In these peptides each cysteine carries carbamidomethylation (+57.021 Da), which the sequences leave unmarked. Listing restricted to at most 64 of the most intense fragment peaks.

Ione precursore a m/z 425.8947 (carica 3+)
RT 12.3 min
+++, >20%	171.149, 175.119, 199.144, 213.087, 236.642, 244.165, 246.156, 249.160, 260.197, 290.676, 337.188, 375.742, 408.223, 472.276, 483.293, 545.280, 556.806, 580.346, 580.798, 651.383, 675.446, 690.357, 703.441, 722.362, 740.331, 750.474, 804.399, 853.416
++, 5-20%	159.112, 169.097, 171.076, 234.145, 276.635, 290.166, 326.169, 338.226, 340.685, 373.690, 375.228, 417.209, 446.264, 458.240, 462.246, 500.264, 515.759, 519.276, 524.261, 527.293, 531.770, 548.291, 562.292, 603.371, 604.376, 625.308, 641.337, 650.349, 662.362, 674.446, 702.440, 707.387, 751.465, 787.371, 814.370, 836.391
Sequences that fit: {"YLREQNPDIK": 0.99}
PTMs: none
Molecular formula: C56H90N16O18
Precursor error: +0.3 ppm
Matched intensity: 24%
Cleavages seen: 7 of 9
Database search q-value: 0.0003
Observed mass: 1274.662 Da
Annotation: y4++ at 236.64, a2+ at 249.16, y2+ at 260.20, internal PDI at 326.17, y3+ at 375.23, y4+ at 472.28, y8++ at 500.26, internal LREQ at 527.29, y9-NH3++ at 548.29, y9++ at 556.81, b4+ at 562.29, a5+ at 662.36, b5+ at 690.36, b6-NH3+ at 787.37, b6+ at 804.40

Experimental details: Derived from Nicotiana benthamiana. Peptides were generated by digestion with trypsin. Tandem mass spectra were obtained on Q Exactive by means of HCD fragmentation.